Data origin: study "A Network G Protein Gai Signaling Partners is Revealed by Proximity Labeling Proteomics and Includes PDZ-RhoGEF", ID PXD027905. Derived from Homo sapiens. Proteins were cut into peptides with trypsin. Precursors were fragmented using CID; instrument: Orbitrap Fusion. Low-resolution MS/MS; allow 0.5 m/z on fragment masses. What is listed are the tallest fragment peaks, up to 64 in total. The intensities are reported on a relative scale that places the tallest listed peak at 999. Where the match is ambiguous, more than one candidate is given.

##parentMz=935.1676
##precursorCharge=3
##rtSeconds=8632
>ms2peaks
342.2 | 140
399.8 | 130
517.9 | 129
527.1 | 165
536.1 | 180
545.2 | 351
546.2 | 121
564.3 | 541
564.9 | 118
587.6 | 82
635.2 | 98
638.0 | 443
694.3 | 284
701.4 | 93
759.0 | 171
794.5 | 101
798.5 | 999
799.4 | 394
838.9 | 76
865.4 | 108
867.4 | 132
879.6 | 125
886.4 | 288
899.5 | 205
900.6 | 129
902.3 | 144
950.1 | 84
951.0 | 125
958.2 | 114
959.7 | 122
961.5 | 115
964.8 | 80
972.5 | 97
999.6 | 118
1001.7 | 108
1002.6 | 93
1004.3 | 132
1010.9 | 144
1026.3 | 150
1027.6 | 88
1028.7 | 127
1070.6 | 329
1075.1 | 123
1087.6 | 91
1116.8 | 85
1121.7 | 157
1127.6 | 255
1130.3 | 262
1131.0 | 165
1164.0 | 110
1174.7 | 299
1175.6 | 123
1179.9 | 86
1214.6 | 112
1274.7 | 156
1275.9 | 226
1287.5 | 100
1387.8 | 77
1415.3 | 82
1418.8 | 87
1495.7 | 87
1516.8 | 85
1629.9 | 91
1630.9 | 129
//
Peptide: [TMT6plex]-SEVPEDLAGFIELFQTPSHTK[TMT6plex]
Confidence: 0.99
Chemical formula: C122[13C]8H201N27[15N]2O39
Species: Homo sapiens
Neutral mass: 2802.481 Da
Interpreted peaks:
m/z 701.4: y4
m/z 798.5: y5 +P
m/z 399.8: y5++
m/z 899.5: y6 +T
m/z 1027.6: y7 +Q
m/z 1174.7: y8 +F
m/z 838.9: y12++
m/z 867.4: y13++ +G
m/z 959.7: y15++ +LA
m/z 1130.3: y18++ +PED
m/z 1179.9: y19++ +V
m/z 545.2: b3 +[TMT6plex]-SEV
m/z 886.4: b6 +PED
m/z 999.6: b7 +L
m/z 1070.6: b8 +A
m/z 1127.6: b9 +G
m/z 564.3: b9++
m/z 1274.7: b10 +F
m/z 638.0: b10++
m/z 1387.8: b11 +I
m/z 694.3: b11++
m/z 1516.8: b12 +E
m/z 759.0: b12++
m/z 1629.9: b13 +L
m/z 1164.0: b19++
m/z 1214.6: b20++ +T
m/z 546.2: b3 iso1
m/z 799.4: y5 iso1
m/z 900.6: y6 iso1
m/z 1175.6: y8 iso1